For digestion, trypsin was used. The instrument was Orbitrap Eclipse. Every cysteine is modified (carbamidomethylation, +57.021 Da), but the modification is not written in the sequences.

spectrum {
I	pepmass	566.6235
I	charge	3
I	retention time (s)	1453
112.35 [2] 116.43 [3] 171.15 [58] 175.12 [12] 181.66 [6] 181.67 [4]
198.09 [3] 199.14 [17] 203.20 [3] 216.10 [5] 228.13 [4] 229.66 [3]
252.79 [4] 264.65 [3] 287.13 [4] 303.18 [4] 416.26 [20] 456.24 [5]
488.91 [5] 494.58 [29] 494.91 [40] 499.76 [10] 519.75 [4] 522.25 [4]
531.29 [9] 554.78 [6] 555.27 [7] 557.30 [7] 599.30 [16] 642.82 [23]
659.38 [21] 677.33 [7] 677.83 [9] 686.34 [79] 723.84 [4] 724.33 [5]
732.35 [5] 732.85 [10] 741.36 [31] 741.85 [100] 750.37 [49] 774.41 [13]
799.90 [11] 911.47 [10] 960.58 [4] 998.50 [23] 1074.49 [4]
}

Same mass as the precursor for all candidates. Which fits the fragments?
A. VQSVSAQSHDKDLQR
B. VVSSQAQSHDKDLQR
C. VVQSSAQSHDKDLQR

VVQSSAQSHDKDLQR, candidate C. b and y ions matched: 14 for A, 14 for B and 16 for C.

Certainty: 0.99
Identified fragments: y1+ +R = 175.12; y2+ +Q = 303.18; y3+ +L = 416.26; y4+ +D = 531.29; y5+ +K = 659.38; y6+ +D = 774.41; y7+ +H = 911.47; y7++ = 456.24; y8+ +S = 998.50; y8++ = 499.76; y10++ +AQ = 599.30; y11++ +S = 642.82; y12++ +S = 686.34; y13++ +Q = 750.37; y14++ +V = 799.90; b2+ +VV = 199.14; y9-H2O++ = 554.78; y12-H2O++ = 677.33; y12-NH3++ = 677.83; y13-H2O++ = 741.36; y13-NH3++ = 741.85; b6-NH3+ = 555.27; a2+ = 171.15; int. QS-H2O = 198.09; int. QS = 216.10; int. VQ = 228.13; int. SAQ = 287.13